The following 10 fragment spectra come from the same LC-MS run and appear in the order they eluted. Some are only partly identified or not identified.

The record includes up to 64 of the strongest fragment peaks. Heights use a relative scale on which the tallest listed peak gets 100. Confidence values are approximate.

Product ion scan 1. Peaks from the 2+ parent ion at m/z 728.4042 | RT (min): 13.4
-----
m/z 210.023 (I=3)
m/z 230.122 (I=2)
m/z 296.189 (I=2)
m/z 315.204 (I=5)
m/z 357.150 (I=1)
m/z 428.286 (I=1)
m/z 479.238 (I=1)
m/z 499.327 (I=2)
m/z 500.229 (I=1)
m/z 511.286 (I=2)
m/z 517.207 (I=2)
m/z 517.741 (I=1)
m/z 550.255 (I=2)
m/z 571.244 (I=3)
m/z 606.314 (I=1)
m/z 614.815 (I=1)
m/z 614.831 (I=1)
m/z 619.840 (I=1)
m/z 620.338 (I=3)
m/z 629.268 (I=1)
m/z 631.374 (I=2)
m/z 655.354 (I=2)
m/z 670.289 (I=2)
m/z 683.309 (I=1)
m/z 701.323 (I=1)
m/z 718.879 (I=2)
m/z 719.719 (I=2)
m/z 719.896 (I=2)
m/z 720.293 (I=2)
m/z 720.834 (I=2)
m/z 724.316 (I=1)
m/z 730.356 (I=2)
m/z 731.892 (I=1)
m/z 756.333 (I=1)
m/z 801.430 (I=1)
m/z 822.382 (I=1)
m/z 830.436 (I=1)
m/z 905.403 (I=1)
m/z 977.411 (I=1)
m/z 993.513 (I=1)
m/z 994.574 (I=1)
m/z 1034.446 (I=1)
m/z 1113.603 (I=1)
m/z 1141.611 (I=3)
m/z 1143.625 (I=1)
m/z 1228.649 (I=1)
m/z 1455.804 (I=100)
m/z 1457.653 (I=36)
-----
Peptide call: VKDEKEVEAIPAK (fairly high)
Measured neutral mass: 1454.794 Da
Peak assignments:
m/z 315.204: y(3)
m/z 428.286: y(4)
m/z 499.327: y(5)
m/z 606.314: y(11)-NH3++
m/z 614.831: y(11)++
m/z 619.840: b(11)++
m/z 655.354: b(12)++
m/z 719.896: precursor-NH3++
m/z 1113.603: y(10)
m/z 1141.611: b(10)
m/z 1228.649: y(11)
m/z 1455.804: precursor

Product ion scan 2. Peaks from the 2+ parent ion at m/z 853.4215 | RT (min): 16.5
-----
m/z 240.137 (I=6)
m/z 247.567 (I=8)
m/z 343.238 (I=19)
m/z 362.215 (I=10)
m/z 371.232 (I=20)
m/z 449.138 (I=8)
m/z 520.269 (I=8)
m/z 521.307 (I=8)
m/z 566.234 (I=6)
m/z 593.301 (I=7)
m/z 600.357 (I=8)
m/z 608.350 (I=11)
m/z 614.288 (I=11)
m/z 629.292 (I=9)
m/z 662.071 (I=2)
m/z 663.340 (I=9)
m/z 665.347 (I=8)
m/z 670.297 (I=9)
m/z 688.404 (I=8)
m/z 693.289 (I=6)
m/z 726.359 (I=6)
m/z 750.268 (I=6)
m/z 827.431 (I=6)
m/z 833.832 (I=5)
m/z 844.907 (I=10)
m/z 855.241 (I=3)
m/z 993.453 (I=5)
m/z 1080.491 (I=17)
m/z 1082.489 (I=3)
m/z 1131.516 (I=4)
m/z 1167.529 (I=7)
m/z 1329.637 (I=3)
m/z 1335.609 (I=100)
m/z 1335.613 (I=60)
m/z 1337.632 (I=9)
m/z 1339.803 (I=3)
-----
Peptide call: VSALPASSSNEATNTTR (fairly high)
Measured neutral mass: 1704.828 Da
Peak assignments:
m/z 240.137: b(3)-H2O
m/z 371.232: b(4)
m/z 521.307: b(6)-H2O
m/z 608.350: b(7)-H2O
m/z 663.340: y(6)
m/z 844.907: precursor-NH3++
m/z 993.453: y(9)
m/z 1080.491: y(10)
m/z 1167.529: y(11)
m/z 1329.637: b(14)
m/z 1335.613: y(13)

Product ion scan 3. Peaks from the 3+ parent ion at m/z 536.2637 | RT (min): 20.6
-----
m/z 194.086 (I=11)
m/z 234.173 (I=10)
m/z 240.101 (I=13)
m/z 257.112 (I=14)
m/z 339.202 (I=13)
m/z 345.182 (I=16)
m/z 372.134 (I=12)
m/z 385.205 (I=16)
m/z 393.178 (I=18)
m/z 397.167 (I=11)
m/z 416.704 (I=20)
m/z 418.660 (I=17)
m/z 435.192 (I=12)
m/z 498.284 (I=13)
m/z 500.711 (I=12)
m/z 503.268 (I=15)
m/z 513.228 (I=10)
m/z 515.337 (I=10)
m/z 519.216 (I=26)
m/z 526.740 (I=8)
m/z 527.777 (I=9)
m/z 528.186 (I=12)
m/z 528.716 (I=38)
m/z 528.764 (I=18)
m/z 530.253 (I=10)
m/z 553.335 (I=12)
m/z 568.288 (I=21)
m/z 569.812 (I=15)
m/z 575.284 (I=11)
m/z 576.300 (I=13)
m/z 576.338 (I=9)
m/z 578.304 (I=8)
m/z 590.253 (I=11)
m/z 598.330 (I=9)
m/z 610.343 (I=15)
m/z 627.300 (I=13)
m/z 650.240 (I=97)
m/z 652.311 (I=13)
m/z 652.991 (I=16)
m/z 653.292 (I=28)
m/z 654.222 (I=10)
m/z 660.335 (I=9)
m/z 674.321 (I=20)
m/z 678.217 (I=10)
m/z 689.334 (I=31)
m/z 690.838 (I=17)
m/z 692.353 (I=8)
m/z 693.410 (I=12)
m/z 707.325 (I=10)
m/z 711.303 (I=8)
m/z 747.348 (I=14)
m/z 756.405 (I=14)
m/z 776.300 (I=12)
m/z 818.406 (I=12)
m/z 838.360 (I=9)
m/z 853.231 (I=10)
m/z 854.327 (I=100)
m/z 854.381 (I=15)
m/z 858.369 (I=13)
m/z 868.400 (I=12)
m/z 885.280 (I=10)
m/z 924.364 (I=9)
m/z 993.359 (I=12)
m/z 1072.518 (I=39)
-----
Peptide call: unknown
Measured neutral mass: 1605.769 Da

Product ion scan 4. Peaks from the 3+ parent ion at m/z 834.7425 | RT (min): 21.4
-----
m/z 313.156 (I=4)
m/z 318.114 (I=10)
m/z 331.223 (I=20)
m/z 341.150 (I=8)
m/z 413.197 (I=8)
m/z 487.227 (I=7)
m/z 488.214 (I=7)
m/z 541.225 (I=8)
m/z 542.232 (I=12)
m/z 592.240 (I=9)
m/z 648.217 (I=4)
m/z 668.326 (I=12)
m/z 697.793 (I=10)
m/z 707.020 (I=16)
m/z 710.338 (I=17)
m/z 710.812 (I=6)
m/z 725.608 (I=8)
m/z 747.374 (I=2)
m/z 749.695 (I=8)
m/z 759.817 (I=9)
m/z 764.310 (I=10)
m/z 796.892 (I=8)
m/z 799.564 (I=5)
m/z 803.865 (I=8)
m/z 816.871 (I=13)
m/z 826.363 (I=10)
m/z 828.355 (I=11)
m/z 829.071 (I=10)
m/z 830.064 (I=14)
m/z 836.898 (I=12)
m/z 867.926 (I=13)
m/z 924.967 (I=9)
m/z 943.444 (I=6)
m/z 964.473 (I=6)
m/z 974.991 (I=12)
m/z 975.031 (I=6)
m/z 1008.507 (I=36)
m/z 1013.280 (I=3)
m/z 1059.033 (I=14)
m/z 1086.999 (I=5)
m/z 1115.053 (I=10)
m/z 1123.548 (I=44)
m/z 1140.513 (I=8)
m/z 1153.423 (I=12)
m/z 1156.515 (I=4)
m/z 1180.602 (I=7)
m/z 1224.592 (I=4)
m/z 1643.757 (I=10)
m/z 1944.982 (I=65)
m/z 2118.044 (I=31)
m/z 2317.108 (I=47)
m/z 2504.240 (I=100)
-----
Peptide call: NAAETAPIKSEQASEDLETADRR (fairly high)
Measured neutral mass: 2501.206 Da
Peak assignments:
m/z 331.223: y(2)
m/z 541.225: b(6)-NH3
m/z 747.374: y(6)
m/z 803.865: y(14)++
m/z 829.071: precursor-NH3+++
m/z 867.926: y(15)++
m/z 964.473: y(17)-NH3++
m/z 1008.507: y(18)++
m/z 1059.033: y(19)++
m/z 1115.053: y(20)-NH3++
m/z 1123.548: y(20)++
m/z 1944.982: y(17)
m/z 2317.108: y(21)

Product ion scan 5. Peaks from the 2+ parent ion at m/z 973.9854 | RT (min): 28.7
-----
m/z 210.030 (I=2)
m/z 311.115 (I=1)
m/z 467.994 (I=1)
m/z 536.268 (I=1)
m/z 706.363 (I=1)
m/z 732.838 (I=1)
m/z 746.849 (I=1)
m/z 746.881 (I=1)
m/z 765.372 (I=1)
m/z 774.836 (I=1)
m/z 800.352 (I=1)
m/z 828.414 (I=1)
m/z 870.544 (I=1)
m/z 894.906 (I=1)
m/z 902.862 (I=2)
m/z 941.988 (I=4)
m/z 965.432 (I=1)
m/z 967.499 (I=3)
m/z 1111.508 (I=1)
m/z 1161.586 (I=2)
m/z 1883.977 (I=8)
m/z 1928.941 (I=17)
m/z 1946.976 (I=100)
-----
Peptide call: QNTTVDKPEDAIVIEM[Oxidation]K (low)
Measured neutral mass: 1945.956 Da
Peak assignments:
m/z 536.268: y(4)
m/z 706.363: b(13)++
m/z 941.988: precursor-CH4SO++
m/z 1111.508: b(10)-NH3
m/z 1946.976: precursor

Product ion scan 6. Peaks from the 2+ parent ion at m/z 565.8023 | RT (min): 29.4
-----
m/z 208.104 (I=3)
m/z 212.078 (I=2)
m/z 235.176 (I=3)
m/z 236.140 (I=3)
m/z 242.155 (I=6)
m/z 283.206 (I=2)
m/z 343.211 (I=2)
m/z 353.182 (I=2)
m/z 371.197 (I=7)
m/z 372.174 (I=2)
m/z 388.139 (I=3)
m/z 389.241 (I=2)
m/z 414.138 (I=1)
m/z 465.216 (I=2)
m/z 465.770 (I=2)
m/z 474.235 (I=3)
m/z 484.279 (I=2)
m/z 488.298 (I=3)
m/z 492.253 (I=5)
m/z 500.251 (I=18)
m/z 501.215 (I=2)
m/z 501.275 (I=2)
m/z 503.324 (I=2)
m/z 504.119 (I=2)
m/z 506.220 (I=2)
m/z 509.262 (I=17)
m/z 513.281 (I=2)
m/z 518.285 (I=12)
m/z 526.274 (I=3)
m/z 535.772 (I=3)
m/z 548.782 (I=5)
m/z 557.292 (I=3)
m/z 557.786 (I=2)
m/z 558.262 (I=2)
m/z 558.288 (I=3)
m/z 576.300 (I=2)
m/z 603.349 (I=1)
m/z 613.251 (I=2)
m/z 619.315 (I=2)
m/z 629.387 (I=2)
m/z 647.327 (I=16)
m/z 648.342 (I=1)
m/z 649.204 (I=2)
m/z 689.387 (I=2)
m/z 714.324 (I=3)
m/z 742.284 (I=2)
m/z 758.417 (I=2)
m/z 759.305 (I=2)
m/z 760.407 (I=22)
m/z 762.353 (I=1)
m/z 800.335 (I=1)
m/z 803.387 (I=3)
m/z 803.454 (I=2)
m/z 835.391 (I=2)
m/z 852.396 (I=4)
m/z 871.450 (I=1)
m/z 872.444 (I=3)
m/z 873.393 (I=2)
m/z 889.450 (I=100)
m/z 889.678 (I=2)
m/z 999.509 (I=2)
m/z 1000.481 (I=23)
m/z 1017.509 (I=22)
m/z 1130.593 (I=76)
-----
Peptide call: IQELEEELK (low) or IQEIEEELK (low)
Mass alone cannot separate the I and L versions.
Measured neutral mass: 1129.590 Da
Peak assignments (best match):
m/z 353.182: b(3)-H2O
m/z 371.197: b(3)
m/z 388.139: EEE internal
m/z 389.241: y(3)
m/z 484.279: b(4)
m/z 500.251: y(8)-H2O++
m/z 509.262: y(8)++
m/z 518.285: y(4)
m/z 557.292: precursor-NH3++
m/z 647.327: y(5)
m/z 760.407: y(6)
m/z 871.450: y(7)-H2O
m/z 889.450: y(7)
m/z 999.509: y(8)-H2O
m/z 1000.481: y(8)-NH3
m/z 1017.509: y(8)
m/z 1130.593: precursor

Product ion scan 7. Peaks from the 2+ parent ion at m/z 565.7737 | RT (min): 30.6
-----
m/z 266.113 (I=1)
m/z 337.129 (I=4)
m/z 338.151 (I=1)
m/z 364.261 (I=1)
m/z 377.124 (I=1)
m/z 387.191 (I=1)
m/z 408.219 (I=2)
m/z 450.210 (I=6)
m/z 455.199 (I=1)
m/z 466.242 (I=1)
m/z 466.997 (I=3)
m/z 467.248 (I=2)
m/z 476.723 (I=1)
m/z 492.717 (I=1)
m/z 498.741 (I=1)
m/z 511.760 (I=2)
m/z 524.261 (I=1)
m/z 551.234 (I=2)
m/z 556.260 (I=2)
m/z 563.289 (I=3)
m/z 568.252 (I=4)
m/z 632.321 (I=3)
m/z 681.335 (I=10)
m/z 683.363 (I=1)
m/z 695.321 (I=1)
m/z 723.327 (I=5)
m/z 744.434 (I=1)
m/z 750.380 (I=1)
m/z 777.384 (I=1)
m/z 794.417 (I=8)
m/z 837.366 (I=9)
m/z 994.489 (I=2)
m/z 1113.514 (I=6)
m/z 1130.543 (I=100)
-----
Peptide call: [Acetyl]-MLYLC[Carbamidomethyl]NFK (fairly high)
Measured neutral mass: 1129.533 Da
Peak assignments:
m/z 408.219: y(3)
m/z 450.210: b(3)
m/z 551.234: y(4)-NH3
m/z 563.289: b(4)
m/z 568.252: y(4)
m/z 681.335: y(5)
m/z 695.321: a(5)
m/z 723.327: b(5)
m/z 837.366: b(6)
m/z 1130.543: precursor

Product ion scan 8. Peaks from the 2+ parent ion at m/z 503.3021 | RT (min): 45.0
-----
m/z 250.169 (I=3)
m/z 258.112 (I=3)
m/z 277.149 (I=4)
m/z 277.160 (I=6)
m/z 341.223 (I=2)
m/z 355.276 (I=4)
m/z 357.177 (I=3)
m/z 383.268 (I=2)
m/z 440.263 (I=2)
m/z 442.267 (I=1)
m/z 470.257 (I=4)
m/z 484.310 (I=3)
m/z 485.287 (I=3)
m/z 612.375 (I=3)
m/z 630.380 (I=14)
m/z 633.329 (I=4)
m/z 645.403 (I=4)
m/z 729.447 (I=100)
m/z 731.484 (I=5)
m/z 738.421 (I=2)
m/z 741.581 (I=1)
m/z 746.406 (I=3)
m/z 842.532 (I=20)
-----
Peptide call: YIVQEIIK (high)
Measured neutral mass: 1004.590 Da
Peak assignments:
m/z 357.177: VQE internal
m/z 470.257: IVQE internal
m/z 484.310: y(4)-H2O
m/z 612.375: y(5)-H2O
m/z 630.380: y(5)
m/z 729.447: y(6)
m/z 746.406: b(6)
m/z 842.532: y(7)

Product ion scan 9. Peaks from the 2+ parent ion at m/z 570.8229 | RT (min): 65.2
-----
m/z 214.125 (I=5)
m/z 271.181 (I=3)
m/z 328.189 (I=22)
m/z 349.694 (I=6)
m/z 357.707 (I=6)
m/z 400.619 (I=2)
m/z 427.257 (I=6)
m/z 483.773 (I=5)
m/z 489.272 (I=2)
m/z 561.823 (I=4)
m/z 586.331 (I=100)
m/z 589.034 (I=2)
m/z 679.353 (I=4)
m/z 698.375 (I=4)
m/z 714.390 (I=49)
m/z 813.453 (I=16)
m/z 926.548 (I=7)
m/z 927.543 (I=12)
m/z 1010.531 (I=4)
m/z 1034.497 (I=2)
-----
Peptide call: no confident match
Measured neutral mass: 1139.631 Da

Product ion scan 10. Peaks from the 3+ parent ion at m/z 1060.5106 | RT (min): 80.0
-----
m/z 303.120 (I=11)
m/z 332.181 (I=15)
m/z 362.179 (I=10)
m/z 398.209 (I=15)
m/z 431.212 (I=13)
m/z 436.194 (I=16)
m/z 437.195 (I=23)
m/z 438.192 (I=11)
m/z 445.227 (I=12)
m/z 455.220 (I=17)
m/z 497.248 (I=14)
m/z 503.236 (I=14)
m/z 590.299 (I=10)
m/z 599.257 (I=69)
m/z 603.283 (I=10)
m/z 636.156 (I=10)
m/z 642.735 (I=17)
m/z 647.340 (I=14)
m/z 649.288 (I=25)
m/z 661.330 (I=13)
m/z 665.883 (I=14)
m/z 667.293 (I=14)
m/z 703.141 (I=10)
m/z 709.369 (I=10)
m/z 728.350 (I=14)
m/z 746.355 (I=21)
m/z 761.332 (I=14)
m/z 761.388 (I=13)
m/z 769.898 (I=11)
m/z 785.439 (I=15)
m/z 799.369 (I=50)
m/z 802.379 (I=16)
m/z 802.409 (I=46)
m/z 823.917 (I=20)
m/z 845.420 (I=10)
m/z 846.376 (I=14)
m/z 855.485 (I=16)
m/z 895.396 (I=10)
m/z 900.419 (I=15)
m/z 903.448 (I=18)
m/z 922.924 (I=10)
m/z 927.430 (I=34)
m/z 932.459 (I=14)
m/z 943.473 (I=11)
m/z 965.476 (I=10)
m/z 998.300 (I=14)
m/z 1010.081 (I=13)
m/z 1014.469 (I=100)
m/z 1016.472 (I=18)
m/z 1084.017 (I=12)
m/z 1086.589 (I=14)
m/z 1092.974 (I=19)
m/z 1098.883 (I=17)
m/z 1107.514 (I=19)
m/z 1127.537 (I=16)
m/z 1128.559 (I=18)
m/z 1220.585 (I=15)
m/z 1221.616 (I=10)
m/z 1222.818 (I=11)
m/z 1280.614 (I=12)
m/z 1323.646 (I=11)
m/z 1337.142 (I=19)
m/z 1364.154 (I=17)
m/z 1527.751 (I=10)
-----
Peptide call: GAGPATFSISSMLTITESDWLSQSLYTC[Carbamidomethyl]R (fairly high)
Measured neutral mass: 3178.510 Da
Peak assignments:
m/z 431.212: ITES internal
m/z 436.194: y(3)
m/z 445.227: TITE internal
m/z 455.220: b(6)
m/z 599.257: y(4)
m/z 799.369: y(6)
m/z 802.409: b(9)
m/z 927.430: y(7)
m/z 1014.469: y(8)
m/z 1107.514: b(12)
m/z 1127.537: y(9)
m/z 1220.585: b(13)
m/z 1280.614: y(22)-H2O++

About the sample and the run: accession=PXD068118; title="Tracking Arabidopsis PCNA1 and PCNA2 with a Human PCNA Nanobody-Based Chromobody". The sample was obtained from Arabidopsis thaliana. The sample: material: flower buds; genotype: pPCNA1-PCNA1-TagRFP expressing; treatment: pull-down with RFP-Trap; extract: formaldehyde cross-linked RFP-Trap immunoprecipitate. Protease for the digest: trypsin. Instrument used: timsTOF Pro 2.